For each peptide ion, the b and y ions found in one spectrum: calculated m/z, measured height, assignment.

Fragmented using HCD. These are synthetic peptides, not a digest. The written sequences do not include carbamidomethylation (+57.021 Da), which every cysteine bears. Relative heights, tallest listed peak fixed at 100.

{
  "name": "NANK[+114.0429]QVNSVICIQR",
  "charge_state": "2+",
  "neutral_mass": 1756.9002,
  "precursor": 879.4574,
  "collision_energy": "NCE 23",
  "msms": [[175.12, 23, "y1"], [303.18, 28, "y2"], [416.26, 17, "y3"], [542.27, 31, "b4"], [576.29, 95, "y4"], [670.33, 24, "b5"], [689.38, 70, "y5"], [729.90, 27, "y11^2+"], [769.40, 57, "b6"], [786.92, 81, "y12^2+"], [788.44, 21, "y6"], [822.44, 80, "y13^2+"], [875.48, 52, "y7"], [883.44, 17, "b7"], [989.52, 100, "y8"], [1069.54, 31, "b9"], [1088.59, 66, "y9"], [1182.62, 45, "b10"], [1216.65, 61, "y10"], [1342.65, 9, "b11"], [1455.74, 17, "b12"], [1458.78, 10, "y11"], [1583.80, 9, "b13"]]
}

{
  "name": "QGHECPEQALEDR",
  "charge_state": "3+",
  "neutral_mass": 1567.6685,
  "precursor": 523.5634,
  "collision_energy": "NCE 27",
  "msms": [[175.12, 12, "y1"], [266.64, 6, "y4^2+"], [290.15, 15, "y2"], [302.16, 3, "y5^2+"], [306.61, 7, "b5^2+"], [323.15, 2, "b3"], [366.19, 4, "y6^2+"], [419.19, 42, "y3"], [419.66, 40, "b7^2+"], [452.19, 5, "b4"], [479.24, 17, "y8^2+"], [483.69, 42, "b8^2+"], [519.21, 20, "b9^2+"], [532.27, 63, "y4"], [559.25, 3, "y9^2+"], [603.31, 100, "y5"], [612.22, 42, "b5"], [709.27, 2, "b6"], [731.37, 60, "y6"], [838.31, 21, "b7"], [860.41, 5, "y7"], [957.46, 3, "y8"], [966.37, 6, "b8"], [1037.41, 4, "b9"]]
}

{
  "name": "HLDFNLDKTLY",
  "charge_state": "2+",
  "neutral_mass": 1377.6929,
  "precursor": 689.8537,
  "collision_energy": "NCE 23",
  "msms": [[182.08, 5, "y1"], [251.15, 30, "b2"], [295.17, 8, "y2"], [366.18, 8, "b3"], [396.21, 5, "y3"], [492.25, 2, "b8^2+"], [513.25, 4, "b4"], [524.31, 6, "y4"], [542.77, 37, "b9^2+"], [599.32, 100, "b10^2+"], [621.32, 2, "y10^2+"], [627.29, 4, "b5"], [639.33, 5, "y5"], [740.37, 13, "b6"], [752.42, 3, "y6"], [855.40, 18, "b7"], [866.46, 3, "y7"], [983.49, 18, "b8"], [1013.53, 7, "y8"], [1084.54, 5, "b9"], [1128.56, 25, "y9"], [1197.63, 2, "b10"], [1241.64, 6, "y10"]]
}

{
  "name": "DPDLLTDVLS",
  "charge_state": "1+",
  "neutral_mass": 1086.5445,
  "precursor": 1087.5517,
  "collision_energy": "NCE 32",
  "msms": [[213.09, 32, "b2"], [219.13, 2, "y2"], [328.11, 100, "b3"], [441.20, 80, "b4"], [554.28, 68, "b5"], [655.33, 27, "b6"], [770.36, 30, "b7"], [869.43, 22, "b8"], [982.51, 3, "b9"]]
}

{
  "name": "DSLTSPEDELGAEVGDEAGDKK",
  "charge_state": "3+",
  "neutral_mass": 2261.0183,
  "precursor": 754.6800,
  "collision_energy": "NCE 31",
  "msms": [[147.11, 23, "y1"], [203.07, 25, "b2"], [275.21, 26, "y2"], [316.15, 13, "b3"], [390.23, 5, "y3"], [417.20, 18, "b4"], [447.26, 10, "y4"], [518.29, 10, "y5"], [588.28, 7, "y12^2+"], [647.34, 20, "y6"], [709.34, 6, "y14^2+"], [762.36, 7, "y7"], [766.86, 10, "y15^2+"], [819.38, 48, "y8"], [879.91, 100, "y17^2+"], [918.45, 24, "y9"], [923.42, 49, "y18^2+"], [973.94, 30, "y19^2+"], [1030.49, 5, "y20^2+"], [1047.50, 20, "y10"], [1118.53, 15, "y11"], [1175.55, 57, "y12"], [1288.64, 15, "y13"], [1417.68, 6, "y14"], [1532.71, 7, "y15"]]
}

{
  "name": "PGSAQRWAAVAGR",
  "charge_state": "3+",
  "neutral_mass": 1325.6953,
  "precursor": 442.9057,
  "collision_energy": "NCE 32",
  "msms": [[155.08, 7, "b2"], [175.12, 8, "y1"], [232.14, 2, "y2"], [242.11, 2, "b3"], [299.16, 2, "b6^2+"], [303.18, 6, "y3"], [402.25, 4, "y4"], [427.72, 2, "b8^2+"], [443.75, 2, "y8^2+"], [463.24, 1, "b9^2+"], [473.28, 8, "y5"], [507.78, 4, "y9^2+"], [543.30, 8, "y10^2+"], [544.32, 8, "y6"], [586.82, 25, "y11^2+"], [615.33, 100, "y12^2+"], [730.40, 10, "y7"]]
}

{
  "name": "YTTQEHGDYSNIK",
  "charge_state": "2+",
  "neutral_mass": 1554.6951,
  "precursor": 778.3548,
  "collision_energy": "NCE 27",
  "msms": [[147.11, 28, "y1"], [260.20, 15, "y2"], [265.12, 18, "b2"], [366.17, 1, "b3"], [374.24, 7, "y3"], [461.27, 12, "y4"], [467.22, 6, "y8^2+"], [494.22, 6, "b4"], [531.75, 3, "y9^2+"], [548.22, 1, "b9^2+"], [591.74, 2, "b10^2+"], [595.78, 11, "y10^2+"], [623.27, 12, "b5"], [624.34, 32, "y5"], [646.30, 100, "y11^2+"], [648.76, 13, "b11^2+"], [696.82, 40, "y12^2+"], [705.30, 6, "b12^2+"], [739.36, 7, "y6"], [760.33, 40, "b6"], [796.38, 52, "y7"], [817.35, 4, "b7"], [932.37, 22, "b8"], [933.44, 56, "y8"], [1062.49, 23, "y9"], [1095.44, 7, "b9"], [1182.47, 5, "b10"], [1190.54, 7, "y10"], [1291.59, 12, "y11"], [1296.51, 25, "b11"], [1392.64, 2, "y12"], [1409.60, 16, "b12"]]
}

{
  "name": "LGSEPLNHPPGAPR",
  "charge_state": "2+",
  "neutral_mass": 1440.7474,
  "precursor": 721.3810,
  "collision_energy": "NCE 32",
  "msms": [[171.11, 3, "b2"], [175.12, 8, "y1"], [258.14, 4, "b3"], [272.17, 6, "y2"], [366.20, 2, "y7^2+"], [387.19, 3, "b4"], [400.23, 3, "y4"], [423.22, 4, "y8^2+"], [497.28, 15, "y5"], [528.29, 48, "y10^2+"], [592.81, 2, "y11^2+"], [594.34, 100, "y6"], [636.33, 6, "y12^2+"], [664.84, 8, "y13^2+"], [711.37, 2, "b7"], [731.39, 19, "y7"], [845.44, 10, "y8"], [848.43, 19, "b8"], [945.48, 1, "b9"], [958.52, 5, "y9"], [1055.57, 24, "y10"], [1170.59, 3, "b12"]]
}